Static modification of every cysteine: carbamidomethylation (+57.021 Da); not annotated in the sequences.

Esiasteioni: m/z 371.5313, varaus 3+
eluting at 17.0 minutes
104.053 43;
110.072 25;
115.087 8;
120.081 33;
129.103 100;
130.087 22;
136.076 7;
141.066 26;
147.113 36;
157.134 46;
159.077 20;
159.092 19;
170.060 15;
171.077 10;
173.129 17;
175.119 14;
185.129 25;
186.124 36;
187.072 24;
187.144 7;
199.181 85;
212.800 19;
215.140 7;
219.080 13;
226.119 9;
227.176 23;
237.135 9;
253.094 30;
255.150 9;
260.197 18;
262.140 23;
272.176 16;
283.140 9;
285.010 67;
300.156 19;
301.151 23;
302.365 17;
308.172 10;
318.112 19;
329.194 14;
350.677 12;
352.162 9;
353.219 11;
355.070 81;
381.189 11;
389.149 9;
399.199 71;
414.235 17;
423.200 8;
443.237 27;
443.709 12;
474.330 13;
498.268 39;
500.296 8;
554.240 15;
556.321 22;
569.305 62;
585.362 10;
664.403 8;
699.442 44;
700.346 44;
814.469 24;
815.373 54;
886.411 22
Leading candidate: ILADMAVHDK (0.99)
Molecular formula: C48H81N13O15S
Calculated monoisotopic mass: 1111.5696 Da
Mass error: +2.2 ppm
Cleavages seen: 8 of 9
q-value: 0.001
Protein's organism: Legionella pneumophila
Precursor neutral mass: 1111.572 Da
Order taken from the database: none
Identified fragments:
- Imm-M, 104.053
- Imm-H, 110.072
- y1-H2O, 129.103
- y1-NH3, 130.087
- y1, 147.113
- a2, 199.181
- b2, 227.176
- y2, 262.140
- LAD internal, 300.156
- AVH internal, 308.172
- ADM internal, 318.112
- y6^2, 350.677
- VHD internal, 352.162
- y3-H2O, 381.189
- ADMA internal, 389.149
- y3, 399.199
- AVHD internal, 423.200
- y8^2, 443.709
- y4, 498.268
- y5, 569.305
- y6, 700.346
- y7, 815.373
- y8, 886.411

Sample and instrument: This one is from Legionella pneumophila. Proteolytic enzyme: trypsin. How were the spectra acquired? On Q Exactive, using HCD.